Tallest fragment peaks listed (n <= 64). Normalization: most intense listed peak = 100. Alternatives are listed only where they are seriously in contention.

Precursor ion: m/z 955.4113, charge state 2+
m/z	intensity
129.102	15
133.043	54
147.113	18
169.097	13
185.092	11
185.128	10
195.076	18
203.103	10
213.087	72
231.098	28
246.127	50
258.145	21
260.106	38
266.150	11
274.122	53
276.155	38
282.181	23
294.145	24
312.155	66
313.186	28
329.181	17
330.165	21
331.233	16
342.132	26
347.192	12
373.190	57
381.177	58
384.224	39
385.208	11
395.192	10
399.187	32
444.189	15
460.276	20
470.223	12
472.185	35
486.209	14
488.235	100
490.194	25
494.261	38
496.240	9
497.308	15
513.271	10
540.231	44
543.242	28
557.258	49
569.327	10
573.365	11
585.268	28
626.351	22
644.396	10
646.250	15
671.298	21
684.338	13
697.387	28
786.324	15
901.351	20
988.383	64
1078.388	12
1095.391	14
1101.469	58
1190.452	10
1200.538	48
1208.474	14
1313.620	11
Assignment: unidentified

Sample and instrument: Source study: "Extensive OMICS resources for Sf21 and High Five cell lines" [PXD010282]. The study's record names Spodoptera frugiperda and Trichoplusia ni. Protein cleavage by trypsin. The software merged each recognised isotope cluster into one peak at charge 1.